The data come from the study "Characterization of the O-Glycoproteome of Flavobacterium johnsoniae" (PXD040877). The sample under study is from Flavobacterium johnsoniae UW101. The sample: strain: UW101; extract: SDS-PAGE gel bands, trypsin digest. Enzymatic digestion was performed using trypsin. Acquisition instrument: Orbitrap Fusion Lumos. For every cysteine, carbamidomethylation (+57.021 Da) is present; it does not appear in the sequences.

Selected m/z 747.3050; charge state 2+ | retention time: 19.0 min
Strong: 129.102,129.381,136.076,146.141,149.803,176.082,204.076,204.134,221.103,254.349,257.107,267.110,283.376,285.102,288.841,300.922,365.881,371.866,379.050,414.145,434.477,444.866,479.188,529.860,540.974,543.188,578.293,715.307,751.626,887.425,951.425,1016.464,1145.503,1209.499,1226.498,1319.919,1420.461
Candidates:
  M[+15.9949]HEEPEM[+15.9949]PNYGK - 90%
Cleavages seen: 5 of 11
From protein: Methionine aminopeptidase (map, A5FJ24)
Neutral mass: 1492.595 Da
Residues the ladder does not order: M1-H2, P5-M7, P8-Y10, G11-K12
Ion assignments:
- y1-H2O+, 129.10
- immonium Y, 136.08
- y2+, 204.13
- b2-CH4SO+, 221.10
- a2+, 257.11
- b2+, 285.10
- b3+, 414.15
- b4-CH4SO+, 479.19
- b4+, 543.19
- y5+, 578.29
- p-CH4SO++, 715.31
- y8-CH4SO+, 887.43
- y8+, 951.43
- y9-CH4SO+, 1016.46